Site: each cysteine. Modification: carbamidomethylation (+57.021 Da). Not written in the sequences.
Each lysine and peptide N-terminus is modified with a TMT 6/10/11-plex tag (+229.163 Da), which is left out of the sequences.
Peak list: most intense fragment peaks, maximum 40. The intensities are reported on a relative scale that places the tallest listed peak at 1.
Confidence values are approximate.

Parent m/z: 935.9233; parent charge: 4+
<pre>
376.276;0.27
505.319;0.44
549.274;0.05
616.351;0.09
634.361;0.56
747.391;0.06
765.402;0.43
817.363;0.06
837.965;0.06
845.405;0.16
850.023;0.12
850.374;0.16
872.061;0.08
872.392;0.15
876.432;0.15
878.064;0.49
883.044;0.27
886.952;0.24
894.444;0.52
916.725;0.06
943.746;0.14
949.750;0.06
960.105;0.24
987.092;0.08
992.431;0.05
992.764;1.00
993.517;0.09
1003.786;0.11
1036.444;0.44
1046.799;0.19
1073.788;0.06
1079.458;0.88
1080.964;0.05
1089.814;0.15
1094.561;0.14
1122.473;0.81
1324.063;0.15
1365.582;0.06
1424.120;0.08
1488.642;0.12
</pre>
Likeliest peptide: NKNS(ph)DKS(ph)ET(ph)NDEEEVTVEMEEK (likely, 80%)
Observed mass: 3739.664 Da
Fragment annotation:
376.276 → y1
505.319 → y2
634.361 → y3
765.402 → y4
894.444 → y5
993.517 → y6
1094.561 → y7
549.274 → b5 2+
1080.964 → b11 2+
850.023 → b14 3+
1324.063 → b15 2+
883.044 → b15 3+
916.725 → b16 3+
1424.120 → b17 2+
949.750 → b17 3+
1488.642 → b18 2+
992.764 → b18 3+
1036.444 → b19 3+
1079.458 → b20 3+
1122.473 → b21 3+
616.351 → y3-H2O
747.391 → y4-H2O
876.432 → y5-H2O
1365.582 → b16-H2O 2+

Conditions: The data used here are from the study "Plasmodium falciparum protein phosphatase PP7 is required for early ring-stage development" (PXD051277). Sampled organism(s): Plasmodium falciparum 3D7. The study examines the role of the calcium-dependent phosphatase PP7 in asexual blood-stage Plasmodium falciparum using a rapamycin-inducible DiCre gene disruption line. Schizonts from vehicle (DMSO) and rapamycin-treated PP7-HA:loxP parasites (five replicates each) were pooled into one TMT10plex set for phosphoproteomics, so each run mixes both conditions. Sample details: strain: 3D7 DiCre PP7-HA:loxP; material: schizonts (saponin-lysed parasite pellet); medium: RPMI 1640 with Albumax II in human erythrocytes; extract: SMOAC phosphopeptide enrichment, basic reversed-phase fractionation; tmt channels: vehicle (DMSO) vs rapamycin-induced PP7 disruption, 5 each; fraction: fraction 4. Digestion was done with trypsin. Peptides were fragmented with CID and the spectra were recorded on Orbitrap Eclipse.